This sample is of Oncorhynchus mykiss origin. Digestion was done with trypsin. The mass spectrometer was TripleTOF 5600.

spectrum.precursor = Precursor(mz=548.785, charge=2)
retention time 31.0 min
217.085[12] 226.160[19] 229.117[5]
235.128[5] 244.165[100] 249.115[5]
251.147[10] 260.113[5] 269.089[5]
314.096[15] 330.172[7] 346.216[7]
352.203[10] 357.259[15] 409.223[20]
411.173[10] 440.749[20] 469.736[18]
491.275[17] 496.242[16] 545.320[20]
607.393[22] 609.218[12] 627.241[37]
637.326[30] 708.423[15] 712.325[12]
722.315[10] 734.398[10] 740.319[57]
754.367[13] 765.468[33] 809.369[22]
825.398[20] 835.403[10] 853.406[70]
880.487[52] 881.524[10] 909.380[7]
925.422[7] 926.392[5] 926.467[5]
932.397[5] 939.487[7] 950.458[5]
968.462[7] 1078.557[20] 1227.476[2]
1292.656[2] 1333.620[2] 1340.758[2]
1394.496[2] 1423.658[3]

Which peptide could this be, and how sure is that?
* DTDGTHLLPK - very high, 99%

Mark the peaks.
y(2) (244.17); y(5) (607.39); y(7) (765.47); y(8) (880.49); y(8)++ (440.75); y(9)++ (491.28); b(2) (217.09); b(6) (627.24); b(7) (740.32); b(8) (853.41); b(9) (950.46); y(6)-NH3++ (346.22); b(3)-H2O (314.10); b(6)-H2O (609.22); b(7)-H2O (722.32); b(8)-H2O (835.40); a(7) (712.33); internal-GTHL (409.22)